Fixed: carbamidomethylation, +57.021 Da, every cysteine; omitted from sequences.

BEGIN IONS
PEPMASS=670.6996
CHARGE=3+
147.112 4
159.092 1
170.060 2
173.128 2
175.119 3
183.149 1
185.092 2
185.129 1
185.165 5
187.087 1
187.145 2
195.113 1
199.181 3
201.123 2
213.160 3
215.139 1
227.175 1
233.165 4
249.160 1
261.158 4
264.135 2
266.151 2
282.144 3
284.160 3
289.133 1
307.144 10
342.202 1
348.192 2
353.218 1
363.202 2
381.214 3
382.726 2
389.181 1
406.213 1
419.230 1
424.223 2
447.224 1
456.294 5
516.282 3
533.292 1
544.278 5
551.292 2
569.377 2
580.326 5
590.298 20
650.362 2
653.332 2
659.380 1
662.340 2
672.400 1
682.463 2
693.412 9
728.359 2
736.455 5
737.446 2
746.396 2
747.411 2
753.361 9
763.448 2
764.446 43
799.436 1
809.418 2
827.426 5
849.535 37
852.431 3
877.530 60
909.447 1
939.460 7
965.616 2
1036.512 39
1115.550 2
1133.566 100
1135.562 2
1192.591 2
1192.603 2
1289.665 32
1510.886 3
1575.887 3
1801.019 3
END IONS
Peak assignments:
ion	m/z
y1+	147.112
y2+	307.144
y3+	406.213
y5+	590.298
y6+	753.361
y7+	852.431
y8+	939.460
y9+	1036.512
y10+	1133.566
b4+	580.326
b5+	693.412
b6+	764.446
b6++	382.726
b7+	877.530
y2-H2O+	289.133
y3-NH3+	389.181
y10-H2O+	1115.550
a6+	736.455
a7+	849.535
int PS	185.092
int LA	185.129
int PP	195.113
int LF-CO	233.165
int LF	261.158
int PPS-H2O	264.135
int PSV-H2O	266.151
int PPS	282.144
int PSV	284.160
int YLA	348.192
int PPSV	381.214
int LFY	424.223
int PSVY	447.224
int PPSVY	544.278
Leading candidate: RLFYLALPPSVYPSVCK, probability 0.99
Molecular formula: C96H148N22O23S; Theoretical neutral mass: 2009.0808 Da; Mass error: -1.9 ppm; Matched intensity: 76%; Bond coverage: 12 of 16; Neutral mass: 2009.077 Da; Order not shown by the fragments: R1-Y4, P13-S14

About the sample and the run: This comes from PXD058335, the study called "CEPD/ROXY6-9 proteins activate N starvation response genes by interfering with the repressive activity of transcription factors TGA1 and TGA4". The sample was prepared from Arabidopsis thaliana. The sample: strain: Col-0; material: root; treatment: biotin 150 µM, 1 h; extract: streptavidin pull-down of biotinylated proteins. The proteins had been digested by trypsin. Data acquired on Q Exactive HF. Note that fragments of known charge are reported as if singly charged.